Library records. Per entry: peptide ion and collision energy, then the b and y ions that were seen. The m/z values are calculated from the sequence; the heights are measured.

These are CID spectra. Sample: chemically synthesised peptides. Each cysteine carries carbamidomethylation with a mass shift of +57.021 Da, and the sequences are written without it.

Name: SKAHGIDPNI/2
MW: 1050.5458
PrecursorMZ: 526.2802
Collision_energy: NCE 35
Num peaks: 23
216.13 2 b(2)+
241.13 1 b(5)++
246.14 5 y(2)+
287.17 1 b(3)+
343.20 77 y(3)+
355.19 1 b(7)++
383.20 1 y(7)++
403.71 1 b(8)++
418.72 1 y(8)++
424.23 11 b(4)+
458.22 21 y(4)+
460.73 42 b(9)++
481.25 2 b(5)+
482.76 1 y(9)++
571.31 1 y(5)+
594.34 28 b(6)+
628.33 5 y(6)+
709.36 100 b(7)+
765.39 2 y(7)+
806.42 1 b(8)+
836.43 4 y(8)+
920.46 2 b(9)+
964.52 1 y(9)+

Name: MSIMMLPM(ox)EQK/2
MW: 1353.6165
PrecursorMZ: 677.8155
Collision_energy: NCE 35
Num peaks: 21
219.08 1 b(2)+
275.17 2 y(2)+
332.16 9 b(3)+
404.21 2 y(3)+
463.20 8 b(4)+
512.24 3 y(8)++
551.25 1 y(4)+
568.78 16 y(9)++
594.24 12 b(5)+
612.30 3 y(10)++
648.30 100 y(5)+
707.33 24 b(6)+
761.39 45 y(6)+
804.38 1 b(7)+
892.43 38 y(7)+
951.42 4 b(8)+
1023.47 27 y(8)+
1080.46 3 b(9)+
1136.55 4 y(9)+
1208.52 5 b(10)+
1223.58 1 y(10)+

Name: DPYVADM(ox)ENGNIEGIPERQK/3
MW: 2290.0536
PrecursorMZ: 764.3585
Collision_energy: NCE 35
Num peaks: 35
275.17 1 y(2)+
329.19 2 y(5)++
376.15 19 b(3)+
414.24 1 y(7)++
431.27 2 y(3)+
475.22 11 b(4)+
478.76 1 y(8)++
546.26 7 b(5)+
560.32 1 y(4)+
592.33 1 y(10)++
620.84 1 y(11)++
657.37 13 y(5)+
661.28 3 b(6)+
742.38 8 y(13)++
770.45 1 y(6)+
808.32 1 b(7)+
815.90 7 y(14)++
827.47 2 y(7)+
873.41 26 y(15)++
908.93 100 y(16)++
937.36 1 b(8)+
956.52 3 y(8)+
958.46 31 y(17)++
1039.99 14 y(18)++
1051.40 1 b(9)+
1069.60 1 y(9)+
1072.98 2 b(19)++
1088.52 1 y(19)++
1108.43 1 b(10)+
1183.64 1 y(10)+
1222.47 1 b(11)+
1335.55 1 b(12)+
1354.71 1 y(12)+
1521.62 1 b(14)+
1634.70 1 b(15)+

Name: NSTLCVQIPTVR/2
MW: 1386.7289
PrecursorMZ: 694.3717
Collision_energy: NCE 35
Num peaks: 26
202.08 1 b(2)+
274.19 1 y(2)+
303.13 2 b(3)+
357.22 1 y(6)++
375.24 2 y(3)+
406.75 1 y(7)++
416.21 3 b(4)+
472.29 100 y(4)+
486.77 2 y(8)++
543.31 2 y(9)++
576.24 3 b(5)+
585.37 22 y(5)+
593.83 9 y(10)++
637.35 2 y(11)++
675.31 9 b(6)+
713.43 27 y(6)+
803.37 9 b(7)+
812.50 15 y(7)+
916.46 48 b(8)+
972.53 33 y(8)+
1013.51 2 b(9)+
1085.61 12 y(9)+
1114.56 1 b(10)+
1186.66 3 y(10)+
1213.62 8 b(11)+
1273.69 1 y(11)+

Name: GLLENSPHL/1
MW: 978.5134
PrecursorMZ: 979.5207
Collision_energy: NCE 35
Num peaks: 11
284.20 2 b(3)+
366.21 100 y(3)+
413.24 2 b(4)+
453.25 16 y(4)+
567.29 42 y(5)+
614.31 8 b(6)+
696.33 29 y(6)+
711.37 10 b(7)+
809.42 46 y(7)+
848.43 100 b(8)+
922.50 1 y(8)+

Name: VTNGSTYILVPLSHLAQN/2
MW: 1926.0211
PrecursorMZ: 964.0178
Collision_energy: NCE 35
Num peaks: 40
315.17 1 b(3)+
332.16 1 y(3)+
372.19 1 b(4)+
445.24 1 y(4)+
459.22 1 b(5)+
546.31 1 y(10)++
560.27 1 b(6)+
582.30 1 y(5)+
669.33 3 y(6)+
684.39 1 y(12)++
723.33 2 b(7)+
734.91 1 y(13)++
741.90 1 b(14)++
778.43 1 y(14)++
782.42 1 y(7)+
798.44 1 b(15)++
806.94 1 y(15)++
833.96 3 b(16)++
836.41 5 b(8)+
863.96 5 y(16)++
879.47 100 y(8)+
897.99 18 b(17)++
914.48 4 y(17)++
949.50 10 b(9)+
978.54 19 y(9)+
1048.57 27 b(10)+
1091.62 15 y(10)+
1145.62 1 b(11)+
1204.70 8 y(11)+
1258.70 1 b(12)+
1345.74 1 b(13)+
1367.77 3 y(12)+
1468.82 2 y(13)+
1482.80 1 b(14)+
1555.85 1 y(14)+
1595.88 2 b(15)+
1612.87 1 y(15)+
1666.92 5 b(16)+
1726.91 1 y(16)+
1794.97 1 b(17)+

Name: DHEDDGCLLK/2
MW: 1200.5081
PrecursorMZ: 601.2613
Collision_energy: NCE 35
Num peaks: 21
253.09 60 b(2)+
260.20 6 y(2)+
335.11 1 b(6)++
353.18 1 y(6)++
373.28 3 y(3)+
382.14 29 b(3)+
415.12 1 b(7)++
471.67 1 b(8)++
497.16 23 b(4)+
528.21 1 b(9)++
533.31 4 y(4)+
543.75 78 y(9)++
590.33 39 y(5)+
612.19 19 b(5)+
669.21 2 b(6)+
705.36 39 y(6)+
820.39 61 y(7)+
829.24 6 b(7)+
942.33 15 b(8)+
949.43 100 y(8)+
1055.41 23 b(9)+

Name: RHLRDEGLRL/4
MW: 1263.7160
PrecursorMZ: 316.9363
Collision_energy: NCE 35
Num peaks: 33
98.73 1 b(2)+++
132.10 1 y(1)+
136.42 1 b(3)+++
144.61 1 y(2)++
147.59 15 b(2)++
188.46 3 b(4)+++
201.15 1 y(3)++
204.13 1 b(3)++
226.80 31 b(5)+++
229.66 1 y(4)++
269.81 9 b(6)+++
282.18 1 b(4)++
288.20 11 y(2)+
288.82 100 b(7)+++
294.17 7 b(2)+
294.18 7 y(5)++
324.53 1 y(8)+++
339.69 7 b(5)++
351.69 1 y(6)++
370.21 1 y(9)+++
378.55 13 b(9)+++
401.29 7 y(3)+
404.21 4 b(6)++
407.25 1 b(3)+
429.74 9 y(7)++
432.73 17 b(7)++
458.31 6 y(4)+
486.29 22 y(8)++
489.27 1 b(8)++
563.35 1 b(4)+
567.32 1 b(9)++
587.35 2 y(5)+
702.38 1 y(6)+

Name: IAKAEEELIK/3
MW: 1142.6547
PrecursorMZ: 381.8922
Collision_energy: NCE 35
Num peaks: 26
130.60 1 y(2)++
147.11 2 y(1)+
157.12 2 b(3)++
185.13 2 b(2)+
187.14 1 y(3)++
251.67 1 y(4)++
257.16 1 b(5)++
260.20 1 y(2)+
313.22 1 b(3)+
316.19 1 y(5)++
321.68 1 b(6)++
373.28 3 y(3)+
386.20 1 b(7)++
416.23 1 y(7)++
442.74 1 b(8)++
480.27 21 y(8)++
499.28 1 b(9)++
502.32 2 y(4)+
513.30 1 b(5)+
515.79 100 y(9)++
631.37 1 y(5)+
642.35 1 b(6)+
760.41 1 y(6)+
771.39 1 b(7)+
831.45 3 y(7)+
884.47 2 b(8)+

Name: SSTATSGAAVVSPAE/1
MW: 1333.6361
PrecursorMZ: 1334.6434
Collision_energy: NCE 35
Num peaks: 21
403.18 2 y(4)+
448.20 1 b(5)+
502.25 1 y(5)+
535.24 1 b(6)+
592.26 3 b(7)+
601.32 7 y(6)+
663.29 7 b(8)+
672.36 11 y(7)+
734.33 16 b(9)+
743.39 3 y(8)+
800.41 9 y(9)+
833.40 63 b(10)+
887.45 13 y(10)+
932.47 94 b(11)+
988.49 9 y(11)+
1019.50 100 b(12)+
1059.53 4 y(12)+
1116.55 5 b(13)+
1160.58 5 y(13)+
1187.59 34 b(14)+
1247.61 1 y(14)+

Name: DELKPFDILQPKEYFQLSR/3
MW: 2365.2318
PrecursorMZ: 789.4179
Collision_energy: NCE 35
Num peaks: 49
245.08 2 b(2)+
252.15 1 y(4)++
262.15 1 y(2)+
292.16 1 b(5)++
358.16 1 b(3)+
375.24 1 y(3)+
407.22 1 y(6)++
423.21 1 b(7)++
479.75 1 b(8)++
486.26 1 b(4)+
503.29 1 y(4)+
535.79 1 y(8)++
536.29 1 b(9)++
583.31 1 b(5)+
584.31 10 y(9)++
600.32 1 b(10)++
648.34 1 y(10)++
648.85 1 b(11)++
650.36 1 y(5)+
704.88 1 y(11)++
712.89 1 b(12)++
730.38 1 b(6)+
761.42 13 y(12)++
777.41 2 b(13)++
813.43 3 y(6)+
818.94 2 y(13)++
845.40 4 b(7)+
858.95 1 b(14)++
932.48 3 b(15)++
941.00 100 y(15)++
942.47 28 y(7)+
958.49 3 b(8)+
996.51 1 b(16)++
1005.05 9 y(16)++
1053.05 1 b(17)++
1061.59 3 y(17)++
1070.56 1 y(8)+
1071.57 2 b(9)+
1096.57 1 b(18)++
1126.11 1 y(18)++
1167.62 15 y(9)+
1199.63 3 b(10)+
1295.67 2 y(10)+
1296.68 1 b(11)+
1408.76 1 y(11)+
1424.78 1 b(12)+
1521.84 1 y(12)+
1636.87 1 y(13)+
1783.94 1 y(14)+

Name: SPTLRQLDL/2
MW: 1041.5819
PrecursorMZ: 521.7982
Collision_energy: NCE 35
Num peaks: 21
185.09 5 b(2)+
247.13 22 y(2)+
278.17 1 b(5)++
286.14 3 b(3)+
342.20 2 b(6)++
360.21 3 y(3)+
379.23 1 y(6)++
398.74 12 b(7)++
399.22 12 b(4)+
429.76 13 y(7)++
456.25 100 b(8)++
478.28 12 y(8)++
488.27 5 y(4)+
555.32 8 b(5)+
644.37 17 y(5)+
683.38 7 b(6)+
757.46 8 y(6)+
796.47 40 b(7)+
858.50 12 y(7)+
911.49 11 b(8)+
955.56 1 y(8)+

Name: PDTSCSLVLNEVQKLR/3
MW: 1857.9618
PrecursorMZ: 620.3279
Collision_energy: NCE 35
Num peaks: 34
175.12 1 y(1)+
213.09 7 b(2)+
288.20 4 y(2)+
314.13 3 b(3)+
322.22 2 y(5)++
386.74 2 y(6)++
401.17 2 b(4)+
416.30 3 y(3)+
443.76 6 y(7)++
500.30 16 y(8)++
544.36 11 y(4)+
549.84 7 y(9)++
606.38 12 y(10)++
643.42 7 y(5)+
648.23 3 b(6)+
649.89 11 y(11)++
729.91 24 y(12)++
761.31 7 b(7)+
772.47 6 y(6)+
773.42 32 y(13)++
786.39 3 b(14)++
823.95 100 y(14)++
860.38 6 b(8)+
881.46 63 y(15)++
886.51 12 y(7)+
973.47 2 b(9)+
999.59 6 y(8)+
1087.51 1 b(10)+
1098.66 2 y(9)+
1211.75 1 y(10)+
1216.55 1 b(11)+
1298.78 1 y(11)+
1315.62 1 b(12)+
1443.68 1 b(13)+